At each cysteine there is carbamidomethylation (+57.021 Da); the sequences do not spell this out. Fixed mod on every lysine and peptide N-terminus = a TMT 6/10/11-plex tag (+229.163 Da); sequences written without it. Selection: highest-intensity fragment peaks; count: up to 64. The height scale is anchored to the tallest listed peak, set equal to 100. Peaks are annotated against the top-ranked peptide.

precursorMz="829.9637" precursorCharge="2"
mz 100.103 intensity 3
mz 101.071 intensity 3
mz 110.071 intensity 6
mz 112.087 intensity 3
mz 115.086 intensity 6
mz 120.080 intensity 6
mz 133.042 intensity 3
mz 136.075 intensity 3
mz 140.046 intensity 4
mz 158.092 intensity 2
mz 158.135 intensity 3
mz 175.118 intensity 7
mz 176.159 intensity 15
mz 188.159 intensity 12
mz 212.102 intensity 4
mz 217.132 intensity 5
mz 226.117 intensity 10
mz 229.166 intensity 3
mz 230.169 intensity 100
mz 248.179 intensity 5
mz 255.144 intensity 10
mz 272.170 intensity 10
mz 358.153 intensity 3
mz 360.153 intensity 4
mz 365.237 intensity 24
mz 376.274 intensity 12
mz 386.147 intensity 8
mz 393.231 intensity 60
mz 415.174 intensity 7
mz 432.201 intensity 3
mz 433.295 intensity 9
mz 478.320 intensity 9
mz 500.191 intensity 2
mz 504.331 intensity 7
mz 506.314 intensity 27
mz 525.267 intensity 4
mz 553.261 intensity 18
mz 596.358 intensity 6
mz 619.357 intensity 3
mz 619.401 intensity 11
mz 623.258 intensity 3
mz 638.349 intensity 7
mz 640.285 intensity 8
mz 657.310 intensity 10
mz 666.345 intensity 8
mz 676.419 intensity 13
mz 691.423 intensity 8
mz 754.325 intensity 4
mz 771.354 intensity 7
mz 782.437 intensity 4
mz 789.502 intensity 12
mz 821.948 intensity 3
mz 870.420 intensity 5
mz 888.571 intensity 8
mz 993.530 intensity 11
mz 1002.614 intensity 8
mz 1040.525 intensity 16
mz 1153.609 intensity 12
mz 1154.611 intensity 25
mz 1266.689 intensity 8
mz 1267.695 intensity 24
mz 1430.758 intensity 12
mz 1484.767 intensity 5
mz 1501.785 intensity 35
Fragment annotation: y1 = 175.118, y2 = 272.170, y3 = 432.201, y5 = 657.310, y6 = 771.354, y7 = 870.420, y9 = 1040.525, y10 = 1153.609, y11 = 1266.689, b1 = 393.231, b2 = 506.314, b3 = 619.401, b4 = 676.419, b5 = 789.502, b6 = 888.571, b7 = 1002.614, y1-17 = 158.092, y2-17 = 255.144, y3-17 = 415.174, y5-17 = 640.285, y6-17 = 754.325, a1 = 365.237, a2 = 478.320, internal-NP = 212.102, internal-PQ = 226.117, internal-PQC = 386.147, internal-NPQC = 500.191, imm(Q) = 101.071, imm(R-17) = 112.087, imm(C(cam)) = 133.042, imm(Y) = 136.075, whole tag = 230.169
Sequence: YIIGLVNPQCPR [0.99]
PTMs: only the fixed ones | Elemental formula: C72[13C]4H124N19[15N]O19S | Monoisotopic mass: 1657.9177 Da | Precursor mass error: -2.9 ppm | Explained intensity: 60% | Bonds covered: 10 of 11 | Observed mass: 1657.913 Da | Stretches of unproven order: P8-Q9

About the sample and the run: Sampled organism(s): Nematostella vectensis. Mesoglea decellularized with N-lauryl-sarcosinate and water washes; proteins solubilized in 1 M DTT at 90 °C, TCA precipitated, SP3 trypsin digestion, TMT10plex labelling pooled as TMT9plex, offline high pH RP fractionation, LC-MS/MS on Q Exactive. Sample details: material: decellularized mesoglea (extracellular matrix). Digestion enzyme: trypsin. MS used: Q Exactive.